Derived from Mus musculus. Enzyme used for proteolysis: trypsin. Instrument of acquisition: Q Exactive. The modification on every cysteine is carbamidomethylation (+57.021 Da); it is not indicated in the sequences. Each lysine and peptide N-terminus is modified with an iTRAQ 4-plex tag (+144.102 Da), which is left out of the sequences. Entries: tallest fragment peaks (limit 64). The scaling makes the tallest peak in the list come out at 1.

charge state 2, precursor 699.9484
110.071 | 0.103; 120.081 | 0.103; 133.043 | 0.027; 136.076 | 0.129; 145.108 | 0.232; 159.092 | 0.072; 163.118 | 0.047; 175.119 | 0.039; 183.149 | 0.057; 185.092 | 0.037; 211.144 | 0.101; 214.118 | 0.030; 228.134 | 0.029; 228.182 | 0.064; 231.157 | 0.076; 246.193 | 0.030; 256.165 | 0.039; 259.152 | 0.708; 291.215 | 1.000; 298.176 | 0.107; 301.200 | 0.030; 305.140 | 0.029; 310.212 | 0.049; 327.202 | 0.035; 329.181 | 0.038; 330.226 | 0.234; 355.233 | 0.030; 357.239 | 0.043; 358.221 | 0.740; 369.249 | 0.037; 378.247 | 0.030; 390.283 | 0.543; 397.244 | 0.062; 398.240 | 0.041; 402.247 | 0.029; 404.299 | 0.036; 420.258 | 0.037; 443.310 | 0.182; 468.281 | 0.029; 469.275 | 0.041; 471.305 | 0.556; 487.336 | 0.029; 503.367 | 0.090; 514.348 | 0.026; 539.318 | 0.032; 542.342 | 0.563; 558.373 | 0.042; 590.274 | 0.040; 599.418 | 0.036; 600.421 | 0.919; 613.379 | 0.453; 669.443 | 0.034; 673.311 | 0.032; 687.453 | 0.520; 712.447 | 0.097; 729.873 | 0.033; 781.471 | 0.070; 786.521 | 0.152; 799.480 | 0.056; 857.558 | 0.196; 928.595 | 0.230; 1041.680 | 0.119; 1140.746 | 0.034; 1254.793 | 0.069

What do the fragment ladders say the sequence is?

The precursor ion (m/z 699.9484, charge 2+) has a neutral mass of 1397.882 Da.

y ions read from the C-terminal end; the starting point is water plus a proton (19.018):
y1 291.215: +272.197 = K(+144.10)
y2 390.283: +99.068 = V
y3 503.367: +113.084 = L/I
y4 600.421: +97.054 = P
y5 687.453: +87.032 = S
y6 786.521: +99.068 = V
y7 857.558: +71.037 = A
y8 928.595: +71.037 = A
y9 1041.680: +113.085 = L/I
y10 1140.746: +99.066 = V
Remainder from the last y ion to MH+: 258.14 = N with the terminal +144.10

b series, read from the N-terminus, beginning at a proton (1.007):
b1 259.152: +258.145 = N with the terminal +144.10
b2 358.221: +99.069 = V
b3 471.305: +113.084 = L/I
b4 542.342: +71.037 = A
b5 613.379: +71.037 = A
b6 712.447: +99.068 = V
b7 799.480: +87.033 = S

Assigned peptide NVLAAVSPLVK, theoretical mass 1397.885 Da. The mass differences alone cannot distinguish L from I.

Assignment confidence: high, 99%
Explained peaks:
145.108 intact tag
183.149 int. PL-CO
185.092 int. SP
211.144 int. PL
231.157 a1
256.165 int. LAA
259.152 b1
291.215 y1
298.176 int. SPL
310.212 int. PLV
329.181 int. AAVS
330.226 a2
355.233 int. VLAA
358.221 b2
390.283 y2
397.244 int. VSPL
443.310 a3
471.305 b3
503.367 y3
514.348 a4
542.342 b4
600.421 y4
613.379 b5
669.443 y5-H2O
687.453 y5
712.447 b6
781.471 b7-H2O
786.521 y6
799.480 b7
857.558 y7
928.595 y8
1041.680 y9
1140.746 y10